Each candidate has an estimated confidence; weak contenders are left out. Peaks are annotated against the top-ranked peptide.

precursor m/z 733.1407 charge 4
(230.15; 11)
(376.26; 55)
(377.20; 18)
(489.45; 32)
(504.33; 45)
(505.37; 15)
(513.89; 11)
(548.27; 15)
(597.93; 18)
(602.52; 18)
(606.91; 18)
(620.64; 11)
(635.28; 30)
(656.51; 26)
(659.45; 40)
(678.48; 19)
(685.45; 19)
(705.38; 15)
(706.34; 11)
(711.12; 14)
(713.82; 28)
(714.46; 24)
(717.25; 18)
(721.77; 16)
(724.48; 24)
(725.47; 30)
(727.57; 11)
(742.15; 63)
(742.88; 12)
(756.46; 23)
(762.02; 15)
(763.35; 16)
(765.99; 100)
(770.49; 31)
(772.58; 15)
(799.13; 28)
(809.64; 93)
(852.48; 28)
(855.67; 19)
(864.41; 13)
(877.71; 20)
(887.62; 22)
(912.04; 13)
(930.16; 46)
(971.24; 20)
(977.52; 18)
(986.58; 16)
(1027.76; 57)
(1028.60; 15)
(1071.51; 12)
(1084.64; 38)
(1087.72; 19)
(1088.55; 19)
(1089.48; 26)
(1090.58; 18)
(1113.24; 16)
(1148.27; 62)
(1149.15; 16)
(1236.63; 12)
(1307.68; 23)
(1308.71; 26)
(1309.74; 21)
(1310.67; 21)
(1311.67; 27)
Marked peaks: 376.26 y1 +K(+229.16), 504.33 y2 +Q, 635.28 y3 +M, 763.35 y5 +GA, 930.16 y15 2+, 620.64 y15 3+, 1087.72 y18 2+ +PSM, 725.47 y18 3+, 756.46 b5, 1071.51 b8 +PSM, 971.24 b16 2+, 1027.76 b17 2+ +I, 1148.27 b20 2+ +LGA, 377.20 y1 isotope, 505.37 y2 isotope
Assignment: (+229.16)-QNGVQPSMPTAAERDEILGAMQK(+229.16)
Chance of being right: 0.90
Alternative assignments: none in contention
Chemical formula: C118[13C]8H211N33[15N]2O40S2; Precursor mass error: +4.6 ppm; Intensity explained: 28%; Taxon: Mus musculus; Observed mass: 2928.534 Da; Residues the ladder does not order: Q1-Q5, P6-M8, P9-E16, G19-A20

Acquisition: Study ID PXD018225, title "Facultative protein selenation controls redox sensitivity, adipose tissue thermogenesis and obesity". Taxonomy: Mus musculus. Proteolytic enzyme: trypsin. The spectra come from LTQ Orbitrap Velos, and fragmentation was by CID. Fragment m/z values are accurate only to about 0.5.